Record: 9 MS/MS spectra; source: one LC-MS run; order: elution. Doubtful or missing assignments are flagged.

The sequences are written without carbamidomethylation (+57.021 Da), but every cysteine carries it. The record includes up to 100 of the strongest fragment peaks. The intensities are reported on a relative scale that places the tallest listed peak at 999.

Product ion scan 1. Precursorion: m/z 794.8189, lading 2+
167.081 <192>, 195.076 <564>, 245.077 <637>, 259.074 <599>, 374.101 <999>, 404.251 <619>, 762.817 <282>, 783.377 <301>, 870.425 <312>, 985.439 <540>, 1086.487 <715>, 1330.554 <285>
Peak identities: 195.076 b2-CH4SO | 259.074 b2 | 404.251 y3 | 762.817 precursor-CH4SO^2+ | 1330.554 y11
Peptide call: (pyro)-QM(ox)EETDSSYDKEK
Probability correct: 0.60

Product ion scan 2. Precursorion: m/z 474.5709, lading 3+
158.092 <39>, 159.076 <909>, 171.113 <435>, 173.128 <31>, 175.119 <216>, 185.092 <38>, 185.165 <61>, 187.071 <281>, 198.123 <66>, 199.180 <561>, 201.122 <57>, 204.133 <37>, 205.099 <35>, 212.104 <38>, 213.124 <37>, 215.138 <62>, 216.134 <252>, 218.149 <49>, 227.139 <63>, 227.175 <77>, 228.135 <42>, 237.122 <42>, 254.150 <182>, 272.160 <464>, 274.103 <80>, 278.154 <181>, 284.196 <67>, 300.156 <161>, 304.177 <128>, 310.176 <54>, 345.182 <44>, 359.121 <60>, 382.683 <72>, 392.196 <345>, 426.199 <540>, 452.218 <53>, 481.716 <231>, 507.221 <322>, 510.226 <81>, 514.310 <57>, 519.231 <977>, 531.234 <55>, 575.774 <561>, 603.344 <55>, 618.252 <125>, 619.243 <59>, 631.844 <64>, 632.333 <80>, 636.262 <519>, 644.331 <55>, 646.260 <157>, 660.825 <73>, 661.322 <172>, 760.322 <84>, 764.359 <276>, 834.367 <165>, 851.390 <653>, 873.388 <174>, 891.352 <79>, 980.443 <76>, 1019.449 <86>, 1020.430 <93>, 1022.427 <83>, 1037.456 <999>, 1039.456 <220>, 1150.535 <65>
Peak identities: 159.076 b2 | 171.113 internal GL | 187.071 internal GE | 198.123 internal SK-H2O | 199.180 internal LI-CO | 216.134 internal SK | 227.175 internal LI | 254.150 b3-H2O | 272.160 b3 | 274.103 internal GES | 278.154 y2 | 284.196 internal GLI | 300.156 internal IGE | 359.121 internal EDN | 382.683 y6^2+ | 392.196 y3 | 426.199 y7^2+ | 481.716 y8-H2O^2+ | 507.221 y4 | 510.226 y9-H2O^2+ | 519.231 y9^2+ | 575.774 y10^2+ | 618.252 y5-H2O | 619.243 y5-NH3 | 636.262 y5 | 660.825 y12^2+ | 764.359 y6 | 834.367 y7-NH3 | 851.390 y7 | 980.443 y8 | 1019.449 y9-H2O | 1020.430 y9-NH3 | 1037.456 y9 | 1150.535 y10
Peptide call: TGLIGESKEDNMK
Probability correct: 0.99
Intensity explained: 80%

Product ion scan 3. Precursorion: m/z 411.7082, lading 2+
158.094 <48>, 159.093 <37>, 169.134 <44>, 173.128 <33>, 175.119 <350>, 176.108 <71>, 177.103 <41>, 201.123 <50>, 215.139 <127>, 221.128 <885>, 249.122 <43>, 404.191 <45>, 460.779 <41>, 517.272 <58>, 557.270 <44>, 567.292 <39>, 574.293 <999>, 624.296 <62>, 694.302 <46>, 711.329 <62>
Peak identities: 158.094 y1-NH3 | 175.119 y1 | 221.128 a2 | 249.122 b2 | 404.191 y3 | 517.272 y4 | 557.270 y5-NH3 | 574.293 y5
Peptide call: TFGLNDR
Probability correct: 0.90
Intensity explained: 79%

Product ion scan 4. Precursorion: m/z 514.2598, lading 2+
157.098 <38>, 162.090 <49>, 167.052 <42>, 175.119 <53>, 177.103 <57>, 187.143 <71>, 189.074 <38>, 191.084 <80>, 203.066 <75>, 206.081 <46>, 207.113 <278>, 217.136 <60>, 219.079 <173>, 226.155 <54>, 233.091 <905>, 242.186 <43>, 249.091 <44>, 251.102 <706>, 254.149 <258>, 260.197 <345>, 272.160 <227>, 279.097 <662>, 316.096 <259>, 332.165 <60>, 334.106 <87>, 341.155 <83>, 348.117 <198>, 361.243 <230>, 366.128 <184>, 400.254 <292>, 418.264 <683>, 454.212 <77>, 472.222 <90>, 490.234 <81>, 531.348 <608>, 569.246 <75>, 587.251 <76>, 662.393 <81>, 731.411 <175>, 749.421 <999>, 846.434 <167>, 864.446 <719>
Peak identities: 191.084 internal SM-CO | 203.066 internal DS | 219.079 internal SM | 242.186 y2-H2O | 251.102 a2 | 254.149 internal LGT-H2O | 260.197 y2 | 272.160 internal LGT | 279.097 b2 | 316.096 internal DSM-H2O | 332.165 internal SML | 334.106 internal DSM | 348.117 b3-H2O | 361.243 y3 | 366.128 b3 | 400.254 y4-H2O | 418.264 y4 | 531.348 y5 | 662.393 y6 | 731.411 y7-H2O | 749.421 y7 | 846.434 y8-H2O | 864.446 y8
Peptide call: YDSMLGTLK
Probability correct: 0.99
Intensity explained: 77%

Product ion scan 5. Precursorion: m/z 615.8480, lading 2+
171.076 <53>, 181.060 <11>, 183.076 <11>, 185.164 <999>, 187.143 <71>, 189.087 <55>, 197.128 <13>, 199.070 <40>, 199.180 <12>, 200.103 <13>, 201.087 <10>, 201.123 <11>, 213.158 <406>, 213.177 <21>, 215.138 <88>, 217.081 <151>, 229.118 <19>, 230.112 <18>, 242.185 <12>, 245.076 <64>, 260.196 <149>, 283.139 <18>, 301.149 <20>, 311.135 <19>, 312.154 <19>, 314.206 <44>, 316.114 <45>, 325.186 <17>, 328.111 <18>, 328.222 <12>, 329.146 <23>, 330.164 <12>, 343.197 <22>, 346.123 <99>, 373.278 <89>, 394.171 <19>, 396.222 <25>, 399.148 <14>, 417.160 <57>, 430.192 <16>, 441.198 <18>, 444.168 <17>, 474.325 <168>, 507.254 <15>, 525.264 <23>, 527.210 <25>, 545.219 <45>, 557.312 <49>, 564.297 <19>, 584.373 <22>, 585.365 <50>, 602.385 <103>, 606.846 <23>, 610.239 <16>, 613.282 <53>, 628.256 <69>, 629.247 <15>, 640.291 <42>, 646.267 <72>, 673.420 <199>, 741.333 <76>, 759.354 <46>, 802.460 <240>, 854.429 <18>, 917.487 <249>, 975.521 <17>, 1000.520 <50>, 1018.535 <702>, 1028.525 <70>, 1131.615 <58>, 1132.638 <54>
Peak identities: 183.076 internal EA-H2O | 185.164 a2 | 187.143 internal LT-CO | 189.087 internal TD-CO | 197.128 internal LT-H2O | 199.070 internal TD-H2O | 200.103 internal AQ | 201.087 internal EA | 213.158 b2 | 215.138 internal LT | 217.081 internal TD | 230.112 internal QT | 242.185 y2-H2O | 245.076 internal DE | 260.196 y2 | 283.139 internal AQT-H2O | 301.149 internal AQT | 311.135 internal EAQ-H2O | 312.154 internal LTD-H2O | 314.206 b3 | 316.114 internal DEA | 325.186 internal QTL-H2O | 328.111 internal TDE-H2O | 328.222 internal TLL | 329.146 internal EAQ | 330.164 internal LTD | 343.197 internal QTL | 346.123 internal TDE | 373.278 y3 | 417.160 internal TDEA | 430.192 internal EAQT | 444.168 internal DEAQ | 474.325 y4 | 557.312 y10-H2O^2+ | 584.373 y5-H2O | 602.385 y5 | 606.846 precursor-H2O^2+ | 673.420 y6 | 802.460 y7 | 917.487 y8 | 1000.520 y9-H2O | 1018.535 y9 | 1131.615 y10
Peptide call: VLTDEAQTLLK
Probability correct: 0.99
Intensity explained: 83%

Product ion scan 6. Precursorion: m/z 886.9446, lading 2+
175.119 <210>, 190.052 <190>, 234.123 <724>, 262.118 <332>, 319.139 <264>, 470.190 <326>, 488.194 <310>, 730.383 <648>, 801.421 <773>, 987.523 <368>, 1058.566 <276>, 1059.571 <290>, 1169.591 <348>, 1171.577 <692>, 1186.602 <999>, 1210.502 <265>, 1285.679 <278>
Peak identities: 175.119 y1 | 470.190 b5-H2O | 488.194 b5 | 730.383 y7 | 801.421 y8 | 987.523 y10 | 1058.566 y11 | 1059.571 y11 isotope | 1169.591 y12-NH3 | 1171.577 b13 | 1186.602 y12 | 1285.679 y13
Peptide call: GDVSEVQASVAAGVDNVR
Probability correct: 0.90
Intensity explained: 76%

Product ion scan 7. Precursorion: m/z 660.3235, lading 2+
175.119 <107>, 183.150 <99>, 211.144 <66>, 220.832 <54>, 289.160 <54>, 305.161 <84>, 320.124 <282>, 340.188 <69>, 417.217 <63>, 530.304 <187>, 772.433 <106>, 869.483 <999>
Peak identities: 175.119 y1 | 183.150 internal PL-CO | 211.144 internal PL | 289.160 y2 | 320.124 b3 | 340.188 internal PLE | 417.217 y3 | 530.304 y4 | 772.433 y6 | 869.483 y7
Peptide call: GDFMPLEIQNR
Probability correct: 0.99
Intensity explained: 94%

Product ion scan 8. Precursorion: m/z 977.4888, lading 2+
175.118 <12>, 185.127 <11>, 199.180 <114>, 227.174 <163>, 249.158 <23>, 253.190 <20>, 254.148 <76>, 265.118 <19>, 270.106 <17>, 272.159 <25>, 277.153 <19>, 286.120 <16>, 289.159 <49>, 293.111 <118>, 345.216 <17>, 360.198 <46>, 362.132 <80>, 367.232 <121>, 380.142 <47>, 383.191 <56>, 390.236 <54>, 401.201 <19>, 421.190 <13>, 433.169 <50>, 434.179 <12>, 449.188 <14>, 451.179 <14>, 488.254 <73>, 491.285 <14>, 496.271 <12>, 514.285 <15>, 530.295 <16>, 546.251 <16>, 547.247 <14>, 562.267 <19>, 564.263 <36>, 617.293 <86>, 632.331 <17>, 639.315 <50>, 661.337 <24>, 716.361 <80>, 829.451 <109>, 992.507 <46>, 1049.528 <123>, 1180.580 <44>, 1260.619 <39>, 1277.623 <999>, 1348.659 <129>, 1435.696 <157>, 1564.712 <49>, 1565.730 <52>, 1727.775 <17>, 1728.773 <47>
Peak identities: 175.118 y1 | 199.180 a2 | 227.174 b2 | 249.158 internal LY-CO | 265.118 internal YE-CO | 277.153 internal LY | 286.120 internal PMG | 289.159 y3 | 293.111 internal YE | 360.198 y4 | 362.132 internal YES-H2O | 380.142 internal YES | 390.236 b3 | 451.179 internal YESA | 488.254 y5 | 562.267 internal PMGYL | 617.293 y6 | 639.315 y12^2+ | 661.337 internal PMGYLV | 716.361 y7 | 829.451 y8 | 992.507 y9 | 1049.528 y10 | 1180.580 y11 | 1277.623 y12 | 1348.659 y13 | 1435.696 y14 | 1564.712 y15 | 1727.775 y16
Peptide call: LLYESAPMGYLVEQAGGR
Probability correct: 0.99
Intensity explained: 79%

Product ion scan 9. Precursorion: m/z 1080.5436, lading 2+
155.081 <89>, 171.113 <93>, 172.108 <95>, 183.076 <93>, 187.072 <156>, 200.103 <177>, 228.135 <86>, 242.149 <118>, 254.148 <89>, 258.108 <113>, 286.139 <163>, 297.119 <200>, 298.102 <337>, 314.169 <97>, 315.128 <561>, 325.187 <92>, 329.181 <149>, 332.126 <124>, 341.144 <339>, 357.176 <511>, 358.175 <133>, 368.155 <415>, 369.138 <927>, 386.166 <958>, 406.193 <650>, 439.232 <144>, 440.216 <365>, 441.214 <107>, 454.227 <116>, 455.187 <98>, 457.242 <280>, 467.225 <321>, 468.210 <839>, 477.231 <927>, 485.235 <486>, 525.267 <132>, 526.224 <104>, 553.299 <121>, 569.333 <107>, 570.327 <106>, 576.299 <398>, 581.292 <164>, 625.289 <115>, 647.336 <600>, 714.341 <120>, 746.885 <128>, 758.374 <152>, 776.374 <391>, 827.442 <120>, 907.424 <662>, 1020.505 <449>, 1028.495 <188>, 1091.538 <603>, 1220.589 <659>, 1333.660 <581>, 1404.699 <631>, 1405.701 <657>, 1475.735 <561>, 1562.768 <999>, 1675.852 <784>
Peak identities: 171.113 internal AV | 172.108 a2 | 183.076 b2-NH3 | 187.072 internal AD | 200.103 b2 | 242.149 internal AVA | 258.108 internal ADA | 286.139 internal DAV | 297.119 b3-H2O | 298.102 b3-NH3 | 314.169 internal ALE | 315.128 b3 | 329.181 internal AVAS | 332.126 internal MEA | 357.176 internal ADAV | 358.175 a4 | 368.155 b4-H2O | 369.138 b4-NH3 | 386.166 b4 | 406.193 y4 | 457.242 a5 | 467.225 b5-H2O | 468.210 b5-NH3 | 477.231 y5 | 485.235 b5 | 576.299 y6 | 581.292 b6-NH3 | 647.336 y7 | 758.374 y8-H2O | 776.374 y8 | 907.424 y9 | 1020.505 y10 | 1091.538 y11 | 1220.589 y12 | 1333.660 y13 | 1404.699 y14 | 1405.701 y14 isotope | 1475.735 y15 | 1562.768 y16 | 1675.852 y17
Peptide call: QADAVLSAALEAIMEAVASGDK
Probability correct: 0.99
Intensity explained: 86%

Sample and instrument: Conditions of this sample: organism: Trichodesmium; material: colonies of mixed morphology; setting: open ocean surface, subtropical Atlantic; extract: SDS protein extract, tryptic digest. Digestion was done with trypsin. Instrument = Q Exactive HF.